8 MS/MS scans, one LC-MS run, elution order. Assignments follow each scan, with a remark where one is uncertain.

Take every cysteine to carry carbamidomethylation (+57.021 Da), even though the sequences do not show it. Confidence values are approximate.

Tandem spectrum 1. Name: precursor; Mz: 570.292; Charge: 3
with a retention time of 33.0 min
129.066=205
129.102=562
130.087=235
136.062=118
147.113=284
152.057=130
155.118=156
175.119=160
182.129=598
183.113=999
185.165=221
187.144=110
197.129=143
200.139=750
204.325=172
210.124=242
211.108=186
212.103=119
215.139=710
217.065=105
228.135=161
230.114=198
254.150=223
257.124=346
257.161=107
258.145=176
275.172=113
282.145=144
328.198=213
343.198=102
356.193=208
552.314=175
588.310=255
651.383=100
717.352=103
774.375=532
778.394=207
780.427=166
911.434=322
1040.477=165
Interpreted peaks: nothing assigned
Candidates, best first: unassigned

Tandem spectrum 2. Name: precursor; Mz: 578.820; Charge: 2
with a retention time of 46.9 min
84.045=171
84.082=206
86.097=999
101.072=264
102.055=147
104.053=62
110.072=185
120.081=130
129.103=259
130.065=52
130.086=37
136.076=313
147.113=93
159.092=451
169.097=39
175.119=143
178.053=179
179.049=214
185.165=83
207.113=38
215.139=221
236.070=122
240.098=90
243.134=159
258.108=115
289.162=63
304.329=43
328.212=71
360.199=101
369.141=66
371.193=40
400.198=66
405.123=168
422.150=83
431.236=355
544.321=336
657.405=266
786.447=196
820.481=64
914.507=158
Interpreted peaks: y(1) = 175.12; y(2) = 289.16; y(3) = 360.20; y(4) = 431.24; y(5) = 544.32; y(6) = 657.41; y(7) = 786.45; y(8) = 914.51; b(2) = 243.13; b(3) = 371.19; a(2) = 215.14; internal EQ-H2O = 240.10; internal EQ = 258.11; immonium E-H2O = 84.05; immonium L/I = 86.10; immonium Q = 101.07; immonium E = 102.06
Candidates, best first:
  LEQELIAANR | high, 99%
Formula: C49H85N15O17; Residues the ladder does not order: L1-E2

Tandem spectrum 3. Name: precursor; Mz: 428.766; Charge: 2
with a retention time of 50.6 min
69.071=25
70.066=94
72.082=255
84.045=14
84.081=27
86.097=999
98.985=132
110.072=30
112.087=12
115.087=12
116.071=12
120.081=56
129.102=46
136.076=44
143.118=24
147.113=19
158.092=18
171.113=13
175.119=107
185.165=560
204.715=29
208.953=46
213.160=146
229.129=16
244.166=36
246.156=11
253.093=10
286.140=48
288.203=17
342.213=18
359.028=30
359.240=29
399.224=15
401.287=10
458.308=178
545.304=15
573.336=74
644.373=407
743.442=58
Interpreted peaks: y(1) = 175.12; y(2) = 246.16; y(3) = 359.24; y(4) = 458.31; y(5) = 573.34; y(6) = 644.37; y(7) = 743.44; b(2) = 213.16; b(4) = 399.22; y(1)-NH3 = 158.09; y(2)-NH3 = 229.13; y(3)-NH3 = 342.21; a(2) = 185.17; internal VA-CO = 143.12; internal VA = 171.11; internal VAD = 286.14; immonium V = 72.08; immonium L/I = 86.10; immonium R-NH3 = 112.09
Candidates, best first:
  IVADVLAR | high, 99%
Formula: C38H69N11O11; Residues the ladder does not order: none

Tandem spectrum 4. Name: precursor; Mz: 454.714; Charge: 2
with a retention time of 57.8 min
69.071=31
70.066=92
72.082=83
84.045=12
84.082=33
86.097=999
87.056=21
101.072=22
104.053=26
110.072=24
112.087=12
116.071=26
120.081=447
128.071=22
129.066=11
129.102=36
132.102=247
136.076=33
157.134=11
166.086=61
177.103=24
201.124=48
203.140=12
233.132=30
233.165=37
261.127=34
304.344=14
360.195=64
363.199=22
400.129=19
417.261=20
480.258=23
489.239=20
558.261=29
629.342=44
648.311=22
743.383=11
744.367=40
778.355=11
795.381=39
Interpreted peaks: y(1) = 132.10; y(2) = 203.14; b(2) = 261.13; b(3) = 360.20; b(4) = 489.24; y(7)-H2O = 743.38; a(2) = 233.13; internal GA-CO = 101.07; internal GA = 129.07; immonium V = 72.08; immonium E-H2O = 84.05; immonium L/I = 86.10; immonium M = 104.05
Candidates, best first:
  M(+15.99)LVECGAL | medium, 70%

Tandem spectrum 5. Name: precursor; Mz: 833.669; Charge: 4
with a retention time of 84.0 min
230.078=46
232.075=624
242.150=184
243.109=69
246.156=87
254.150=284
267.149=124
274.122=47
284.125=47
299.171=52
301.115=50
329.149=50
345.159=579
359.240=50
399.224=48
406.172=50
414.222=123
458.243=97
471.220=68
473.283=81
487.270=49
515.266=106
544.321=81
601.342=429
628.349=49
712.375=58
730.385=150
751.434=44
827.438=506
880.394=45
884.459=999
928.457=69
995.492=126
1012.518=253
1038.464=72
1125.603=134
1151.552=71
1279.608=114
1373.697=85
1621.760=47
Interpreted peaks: nothing assigned
Candidates, best first: unassigned

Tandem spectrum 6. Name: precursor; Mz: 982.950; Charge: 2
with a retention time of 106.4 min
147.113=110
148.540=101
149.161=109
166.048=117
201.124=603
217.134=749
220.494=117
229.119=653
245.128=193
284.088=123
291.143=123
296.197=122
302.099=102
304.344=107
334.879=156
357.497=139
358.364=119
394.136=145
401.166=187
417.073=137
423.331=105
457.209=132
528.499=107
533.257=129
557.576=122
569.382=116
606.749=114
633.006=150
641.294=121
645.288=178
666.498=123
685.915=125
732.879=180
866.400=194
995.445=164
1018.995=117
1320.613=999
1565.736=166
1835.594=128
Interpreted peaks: y(1) = 147.11; y(5) = 533.26; y(7) = 866.40; y(8) = 995.45; y(11) = 1320.61; b(2) = 229.12; b(4) = 401.17; b(6) = 645.29; a(2) = 201.12; internal PF-CO = 217.13; internal PF = 245.13; internal EGD-H2O = 284.09; internal EGD = 302.10; internal DPFP = 457.21; internal PDIEW = 641.29
Candidates, best first:
  VEGDPFPDIEWFVDGDK | fairly high, 90%
Formula: C91H125N19O30; Residues the ladder does not order: V1-E2, G3-D4, P5-F6, P7-I9, W11-F12, V13-D16

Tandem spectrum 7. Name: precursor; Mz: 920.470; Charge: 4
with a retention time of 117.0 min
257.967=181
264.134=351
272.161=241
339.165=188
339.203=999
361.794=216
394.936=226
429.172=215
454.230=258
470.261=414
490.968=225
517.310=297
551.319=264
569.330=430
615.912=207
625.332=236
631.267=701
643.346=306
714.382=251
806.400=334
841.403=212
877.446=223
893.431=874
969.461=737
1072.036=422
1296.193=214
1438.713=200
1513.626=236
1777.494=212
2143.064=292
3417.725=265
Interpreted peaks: y(4) = 551.32; y(5) = 714.38; y(6) = 877.45; b(6) = 631.27; b(8) = 841.40; b(9) = 969.46; b(14) = 1438.71; internal TGL = 272.16; internal PLQ = 339.20; internal ANQD = 429.17; internal QDPL = 454.23; internal PTTGL = 470.26; internal PTTGLV = 569.33; internal PLLGFD = 643.35
Candidates, best first:
  TTANQDPLQPTTGLVPLLGFDVWEHAYYLQYK | low, 60%

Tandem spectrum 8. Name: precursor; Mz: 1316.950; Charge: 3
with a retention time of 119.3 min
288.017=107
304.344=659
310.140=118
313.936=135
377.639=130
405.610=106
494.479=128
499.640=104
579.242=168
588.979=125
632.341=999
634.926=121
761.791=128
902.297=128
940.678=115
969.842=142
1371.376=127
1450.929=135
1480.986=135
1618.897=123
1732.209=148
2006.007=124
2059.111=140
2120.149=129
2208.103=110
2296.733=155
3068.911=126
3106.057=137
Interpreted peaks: nothing assigned
Candidates, best first: unidentified

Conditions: The peptides come from proteins digested with trypsin. Data were collected on Q Exactive.